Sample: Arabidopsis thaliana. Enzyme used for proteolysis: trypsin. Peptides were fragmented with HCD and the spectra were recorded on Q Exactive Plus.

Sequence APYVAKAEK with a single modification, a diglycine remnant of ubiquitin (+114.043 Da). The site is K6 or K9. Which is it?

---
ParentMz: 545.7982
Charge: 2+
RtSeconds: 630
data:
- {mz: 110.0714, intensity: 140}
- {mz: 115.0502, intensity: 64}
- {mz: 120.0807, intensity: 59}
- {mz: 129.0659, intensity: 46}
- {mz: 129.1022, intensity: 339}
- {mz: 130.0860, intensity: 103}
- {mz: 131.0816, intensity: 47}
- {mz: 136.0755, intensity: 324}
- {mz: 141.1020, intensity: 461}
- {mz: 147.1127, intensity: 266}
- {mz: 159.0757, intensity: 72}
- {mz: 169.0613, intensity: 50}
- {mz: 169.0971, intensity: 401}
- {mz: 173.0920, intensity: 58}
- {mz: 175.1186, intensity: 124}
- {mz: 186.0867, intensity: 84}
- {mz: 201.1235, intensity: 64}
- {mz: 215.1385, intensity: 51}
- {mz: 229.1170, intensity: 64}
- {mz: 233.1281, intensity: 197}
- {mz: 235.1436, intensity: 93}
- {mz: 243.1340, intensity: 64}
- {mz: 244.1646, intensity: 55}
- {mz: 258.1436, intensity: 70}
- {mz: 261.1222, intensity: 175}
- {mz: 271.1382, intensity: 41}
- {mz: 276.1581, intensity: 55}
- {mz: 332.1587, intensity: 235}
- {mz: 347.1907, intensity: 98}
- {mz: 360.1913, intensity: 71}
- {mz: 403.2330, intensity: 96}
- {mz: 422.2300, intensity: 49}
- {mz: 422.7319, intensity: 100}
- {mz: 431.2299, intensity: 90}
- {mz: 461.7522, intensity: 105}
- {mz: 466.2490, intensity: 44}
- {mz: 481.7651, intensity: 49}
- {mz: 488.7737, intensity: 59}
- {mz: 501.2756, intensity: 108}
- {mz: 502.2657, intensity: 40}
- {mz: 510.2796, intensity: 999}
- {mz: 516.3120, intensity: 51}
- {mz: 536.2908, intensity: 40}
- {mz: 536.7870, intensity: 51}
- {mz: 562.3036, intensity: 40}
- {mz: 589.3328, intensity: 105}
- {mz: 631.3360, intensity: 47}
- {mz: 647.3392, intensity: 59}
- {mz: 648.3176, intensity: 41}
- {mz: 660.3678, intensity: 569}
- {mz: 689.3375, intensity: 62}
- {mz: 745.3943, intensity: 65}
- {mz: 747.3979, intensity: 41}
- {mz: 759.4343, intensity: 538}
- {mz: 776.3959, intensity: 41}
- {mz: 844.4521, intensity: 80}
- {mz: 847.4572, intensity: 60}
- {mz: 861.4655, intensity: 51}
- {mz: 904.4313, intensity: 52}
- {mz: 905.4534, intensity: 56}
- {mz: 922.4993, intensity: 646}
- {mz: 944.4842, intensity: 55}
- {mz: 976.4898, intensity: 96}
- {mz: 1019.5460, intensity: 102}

For y1 at 147.1127, y2 at 276.1581 and y3 at 347.1907, K6 gives a match and placement on K9 gives none. The peptide is APYVAK[+114.0429]AEK; the site is K6.

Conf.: very strong, 99%
What each peak is:
y1 147.1127
y2 276.1581
y3 347.1907
y4 589.3328
y5 660.3678
y6 759.4343
y7 922.4993
y7²⁺ 461.7522
y8 1019.5460
y8²⁺ 510.2796
b2 169.0971
b3 332.1587
b4 431.2299
b5 502.2657
b8 944.4842
y1-H2O 129.1022
y1-NH3 130.0860
y2-H2O 258.1436
y8-H2O²⁺ 501.2756
a2 141.1020
a4 403.2330
p-H2O²⁺ 536.7870
int. PY-CO 233.1281
int. PY 261.1222
int. PYV 360.1913
immonium Y 136.0755